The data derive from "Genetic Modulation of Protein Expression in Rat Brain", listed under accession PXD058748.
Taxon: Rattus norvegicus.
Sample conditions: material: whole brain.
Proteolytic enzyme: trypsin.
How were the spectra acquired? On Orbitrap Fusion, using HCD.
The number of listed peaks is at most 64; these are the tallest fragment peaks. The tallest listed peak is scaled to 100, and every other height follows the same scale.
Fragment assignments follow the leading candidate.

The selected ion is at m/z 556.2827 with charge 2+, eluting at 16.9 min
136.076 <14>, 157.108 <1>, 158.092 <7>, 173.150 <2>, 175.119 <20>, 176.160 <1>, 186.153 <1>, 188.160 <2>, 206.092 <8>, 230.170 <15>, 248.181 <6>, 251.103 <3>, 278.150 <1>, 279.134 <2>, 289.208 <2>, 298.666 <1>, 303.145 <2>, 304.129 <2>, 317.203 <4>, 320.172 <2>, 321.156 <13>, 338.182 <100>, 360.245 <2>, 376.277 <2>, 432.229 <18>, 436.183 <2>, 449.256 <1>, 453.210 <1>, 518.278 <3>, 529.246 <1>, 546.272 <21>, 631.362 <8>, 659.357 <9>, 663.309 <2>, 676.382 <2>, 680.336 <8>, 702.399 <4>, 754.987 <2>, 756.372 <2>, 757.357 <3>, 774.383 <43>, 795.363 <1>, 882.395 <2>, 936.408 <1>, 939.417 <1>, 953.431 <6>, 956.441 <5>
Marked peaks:
136.08	immonium Y
157.11	y1-H2O
158.09	y1-NH3
175.12	y1
230.17	tag ion
289.21	a1
317.20	b1
320.17	y2-H2O
321.16	y2-NH3
338.18	y2
432.23	b2
436.18	y3-NH3
453.21	y3
518.28	a3
529.25	b3-NH3
546.27	b3
631.36	a4
659.36	b4
663.31	y5-NH3
680.34	y5
756.37	b5-H2O
757.36	b5-NH3
774.38	b5
795.36	y6
Peptide: [TMT6plex]-SDNLDYR (99%)
Modified residues: a TMT 6/10/11-plex tag on the N-terminus
Formula: C44[13C]4H75N12[15N]O17
Precursor error: +0.0 ppm
Share of listed intensity explained: 83%
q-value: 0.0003
Taxon: Rattus norvegicus
Observed mass: 1110.551 Da